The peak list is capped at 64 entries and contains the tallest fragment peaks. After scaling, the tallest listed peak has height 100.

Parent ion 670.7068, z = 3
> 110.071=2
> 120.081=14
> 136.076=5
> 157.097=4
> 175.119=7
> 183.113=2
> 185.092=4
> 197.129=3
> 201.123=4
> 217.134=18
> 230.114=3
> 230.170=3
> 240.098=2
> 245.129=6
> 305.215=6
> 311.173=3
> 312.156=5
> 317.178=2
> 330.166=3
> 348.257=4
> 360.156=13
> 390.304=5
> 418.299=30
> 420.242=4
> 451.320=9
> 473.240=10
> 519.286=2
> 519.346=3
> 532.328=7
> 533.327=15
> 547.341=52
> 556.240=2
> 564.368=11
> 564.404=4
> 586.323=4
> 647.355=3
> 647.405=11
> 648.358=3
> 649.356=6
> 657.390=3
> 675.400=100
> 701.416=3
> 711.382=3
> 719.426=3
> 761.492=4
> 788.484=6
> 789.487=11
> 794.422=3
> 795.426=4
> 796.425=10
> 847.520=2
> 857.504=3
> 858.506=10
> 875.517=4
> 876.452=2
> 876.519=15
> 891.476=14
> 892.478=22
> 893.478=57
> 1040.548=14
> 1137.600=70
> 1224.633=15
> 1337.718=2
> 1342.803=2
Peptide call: [TMTpro]-LEQISPFPFDLIMR
Assignment confidence: 0.99
Alternatives: -
Modifications: a TMTpro tag on the N-terminus | Elemental formula: C88[13C]7H149N19[15N]2O24S | Source protein: 2-oxoglutarate dehydrogenase-like, mitochondrial (Ogdhl, D3ZQD3) | Residues: 916-929 | Taxon: Rattus norvegicus | Observed mass: 2009.099 Da
Assigned peaks: 120.081 [immonium F] | 157.097 [SP-CO internal] | 175.119 [y1+] | 183.113 [IS-H2O internal] | 185.092 [SP internal] | 201.123 [IS internal] | 217.134 [PF-CO internal] | 245.129 [PF internal] | 305.215 [intact tag] | 360.156 [PFD internal] | 390.304 [a1+] | 418.299 [b1+] | 473.240 [PFDL internal] | 519.346 [a2+] | 532.328 [y4+] | 547.341 [b2+] | 586.323 [PFDLI internal] | 647.355 [y5+] | 647.405 [a3+] | 657.390 [b3-H2O+] | 675.400 [b3+] | 788.484 [b4+] | 794.422 [y6+] | 847.520 [a5+] | 857.504 [b5-H2O+] | 875.517 [b5+] | 891.476 [y7+]

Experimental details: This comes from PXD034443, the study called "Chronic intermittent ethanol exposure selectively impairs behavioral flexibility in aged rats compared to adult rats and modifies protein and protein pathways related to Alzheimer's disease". Organism: Rattus norvegicus. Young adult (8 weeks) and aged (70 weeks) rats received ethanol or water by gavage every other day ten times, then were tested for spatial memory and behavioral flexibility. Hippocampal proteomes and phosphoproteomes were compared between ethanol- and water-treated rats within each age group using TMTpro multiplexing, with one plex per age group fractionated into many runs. Conditions of this sample: material: hippocampus; time: young adult (8 weeks old at start); tmt mix: ethanol gavage and water gavage rats; fraction: 16. Proteolysis was carried out with trypsin. Acquisition instrument: Q Exactive HF.